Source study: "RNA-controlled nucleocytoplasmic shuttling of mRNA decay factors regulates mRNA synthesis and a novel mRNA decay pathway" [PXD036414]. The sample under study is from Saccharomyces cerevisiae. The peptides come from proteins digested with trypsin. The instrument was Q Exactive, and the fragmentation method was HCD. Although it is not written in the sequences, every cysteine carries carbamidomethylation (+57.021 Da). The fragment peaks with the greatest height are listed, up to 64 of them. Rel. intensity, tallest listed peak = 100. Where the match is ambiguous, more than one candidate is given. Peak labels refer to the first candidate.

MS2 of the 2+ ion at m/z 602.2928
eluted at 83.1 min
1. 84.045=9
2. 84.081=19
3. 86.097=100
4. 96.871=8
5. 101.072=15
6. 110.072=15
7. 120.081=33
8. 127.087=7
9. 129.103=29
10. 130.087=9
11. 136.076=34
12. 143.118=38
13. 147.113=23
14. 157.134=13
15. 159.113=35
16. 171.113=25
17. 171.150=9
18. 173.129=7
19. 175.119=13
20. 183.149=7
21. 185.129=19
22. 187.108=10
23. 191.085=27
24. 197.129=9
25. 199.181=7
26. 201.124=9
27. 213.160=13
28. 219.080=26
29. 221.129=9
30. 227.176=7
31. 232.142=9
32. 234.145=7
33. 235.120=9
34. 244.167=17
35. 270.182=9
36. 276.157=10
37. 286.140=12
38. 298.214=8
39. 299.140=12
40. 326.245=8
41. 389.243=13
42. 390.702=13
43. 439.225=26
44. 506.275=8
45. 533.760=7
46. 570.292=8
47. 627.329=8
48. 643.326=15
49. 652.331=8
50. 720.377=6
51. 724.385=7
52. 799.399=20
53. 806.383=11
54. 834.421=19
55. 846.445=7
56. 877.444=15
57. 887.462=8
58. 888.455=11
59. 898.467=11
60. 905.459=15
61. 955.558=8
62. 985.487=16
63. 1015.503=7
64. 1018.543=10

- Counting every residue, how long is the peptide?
  A total of 10 residues.

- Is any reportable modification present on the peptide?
  Yes, the peptide carries oxidation on M1.

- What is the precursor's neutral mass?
  A neutral mass of 1202.571 Da follows from (m/z − 1.00728) × 2.

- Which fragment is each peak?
  147.113 -> y1, 652.331 -> y5, 799.399 -> y6, 898.467 -> y7, 219.080 -> b2, 129.103 -> y1-18, 130.087 -> y1-17, 191.085 -> a2, 570.292 -> prec-64^2, 84.045 -> imm E-18, 84.081 -> imm K-17, 120.081 -> imm F, 136.076 -> imm Y

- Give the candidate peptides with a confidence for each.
  M[Oxidation]ASVFENYVK
Match confidence: near certain
Runners-up: none

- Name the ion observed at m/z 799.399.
  You are looking at y6 at m/z 799.399, which corresponds to the last 6 residues (FENYVK), charge 1+.

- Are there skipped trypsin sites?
  No missed sites.

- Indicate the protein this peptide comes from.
  Cell division control protein 53 (CDC53, Q12018), residues 328 to 337.

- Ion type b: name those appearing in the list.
  b2.